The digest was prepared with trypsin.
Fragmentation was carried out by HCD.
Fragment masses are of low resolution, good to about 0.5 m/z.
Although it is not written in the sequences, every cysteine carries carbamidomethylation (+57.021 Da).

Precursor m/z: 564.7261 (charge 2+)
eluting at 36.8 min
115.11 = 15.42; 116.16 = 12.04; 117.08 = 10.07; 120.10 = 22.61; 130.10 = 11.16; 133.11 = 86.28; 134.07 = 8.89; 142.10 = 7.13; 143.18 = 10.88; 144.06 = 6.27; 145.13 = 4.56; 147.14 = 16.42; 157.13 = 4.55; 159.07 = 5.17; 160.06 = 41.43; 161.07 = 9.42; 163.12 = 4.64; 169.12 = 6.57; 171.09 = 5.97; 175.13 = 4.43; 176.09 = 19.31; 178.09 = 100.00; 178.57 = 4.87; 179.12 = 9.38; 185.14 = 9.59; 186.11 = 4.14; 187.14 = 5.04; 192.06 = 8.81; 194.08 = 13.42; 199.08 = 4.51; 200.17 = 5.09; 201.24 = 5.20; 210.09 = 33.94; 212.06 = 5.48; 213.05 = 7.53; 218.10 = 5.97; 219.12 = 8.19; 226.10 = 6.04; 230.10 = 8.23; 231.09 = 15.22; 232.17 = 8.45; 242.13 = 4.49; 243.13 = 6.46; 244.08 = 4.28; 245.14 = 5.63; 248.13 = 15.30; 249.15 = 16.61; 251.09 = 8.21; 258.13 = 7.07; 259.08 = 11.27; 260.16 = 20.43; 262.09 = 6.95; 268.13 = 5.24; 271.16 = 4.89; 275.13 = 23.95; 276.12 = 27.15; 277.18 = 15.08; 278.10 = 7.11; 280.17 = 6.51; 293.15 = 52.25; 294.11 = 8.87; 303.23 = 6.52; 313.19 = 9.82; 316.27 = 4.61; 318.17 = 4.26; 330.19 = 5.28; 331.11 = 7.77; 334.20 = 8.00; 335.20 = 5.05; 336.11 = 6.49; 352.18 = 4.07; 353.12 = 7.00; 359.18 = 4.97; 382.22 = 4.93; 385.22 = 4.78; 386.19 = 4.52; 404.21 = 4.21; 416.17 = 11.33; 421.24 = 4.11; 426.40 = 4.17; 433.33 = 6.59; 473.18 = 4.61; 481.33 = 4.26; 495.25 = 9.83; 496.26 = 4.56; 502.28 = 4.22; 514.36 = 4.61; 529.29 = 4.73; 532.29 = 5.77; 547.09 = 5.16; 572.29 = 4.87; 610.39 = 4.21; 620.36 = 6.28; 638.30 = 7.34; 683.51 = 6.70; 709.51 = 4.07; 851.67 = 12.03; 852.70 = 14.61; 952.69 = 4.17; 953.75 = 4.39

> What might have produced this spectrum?
FEGSGCVVCN
Estimated probability: 99%

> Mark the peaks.
115.11 [y1-H2O] | 133.11 [y1] | 249.15 [a2] | 259.08 [b2-H2O] | 275.13 [y2-H2O] | 276.12 [y2-NH3] | 293.15 [y2] | 316.27 [b3-H2O] | 334.20 [b3] | 421.24 [b4] | 620.36 [b6-H2O] | 638.30 [b6]

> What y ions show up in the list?
y1 and y2.

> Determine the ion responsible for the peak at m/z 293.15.
Peak m/z 293.15 -> y2: the last 2 residues (CN), charge 1+.

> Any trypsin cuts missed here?
There are none.

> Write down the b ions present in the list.
b3, b4 and b6.